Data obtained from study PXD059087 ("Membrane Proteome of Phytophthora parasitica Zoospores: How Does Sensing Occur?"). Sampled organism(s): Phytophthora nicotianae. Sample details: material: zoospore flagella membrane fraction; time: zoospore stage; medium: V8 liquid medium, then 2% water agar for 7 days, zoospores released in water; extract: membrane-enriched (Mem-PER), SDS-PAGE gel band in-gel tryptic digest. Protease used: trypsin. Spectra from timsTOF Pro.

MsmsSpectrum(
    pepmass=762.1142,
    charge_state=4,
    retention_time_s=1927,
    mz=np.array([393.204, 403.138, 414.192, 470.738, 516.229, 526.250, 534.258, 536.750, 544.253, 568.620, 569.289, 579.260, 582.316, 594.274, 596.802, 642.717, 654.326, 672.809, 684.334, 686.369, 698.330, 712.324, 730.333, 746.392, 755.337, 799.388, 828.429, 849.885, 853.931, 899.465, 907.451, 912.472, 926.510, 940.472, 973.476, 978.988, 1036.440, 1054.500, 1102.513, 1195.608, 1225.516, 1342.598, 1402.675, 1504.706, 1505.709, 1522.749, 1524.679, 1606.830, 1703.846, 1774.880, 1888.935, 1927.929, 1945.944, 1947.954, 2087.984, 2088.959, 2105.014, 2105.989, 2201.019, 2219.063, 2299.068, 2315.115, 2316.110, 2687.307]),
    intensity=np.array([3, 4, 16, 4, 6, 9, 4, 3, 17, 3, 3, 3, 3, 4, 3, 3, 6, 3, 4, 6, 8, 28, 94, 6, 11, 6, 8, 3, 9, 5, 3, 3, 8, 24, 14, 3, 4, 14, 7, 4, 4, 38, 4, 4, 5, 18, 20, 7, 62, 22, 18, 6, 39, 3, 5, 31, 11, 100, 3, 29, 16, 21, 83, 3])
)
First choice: HGVYSWPLC[Carbamidomethyl]GNAPDALDHGVAAAGYGVYK
Estimated confidence: 90%
Modified residues: carbamidomethylation on C9 | Calculated monoisotopic mass: 3044.4239 Da | Precursor mass error: +1.2 ppm | Observed mass: 3044.428 Da
Assigned peaks: 2105.989 is y21, 730.333 is b6, 2316.110 is y23, 1703.846 is y17, 1945.944 is y20, 1342.598 is b12, 2088.959 is y21-NH3, 2219.063 is y22, 712.324 is b6-H2O, 940.472 is b8, 1774.880 is y18, 1888.935 is y19, 544.253 is b5, 414.192 is b7²⁺, 2299.068 is y23-NH3, 973.476 is y20²⁺, 828.429 is y8, 746.392 is y15²⁺, 1927.929 is y20-H2O, 654.326 is y13²⁺, 2087.984 is y21-H2O, 899.465 is y9, 403.138 is C[Carbamidomethyl]GNA internal, 470.738 is b8²⁺, 568.620 is y17³⁺, 912.472 is a8, 579.260 is b10²⁺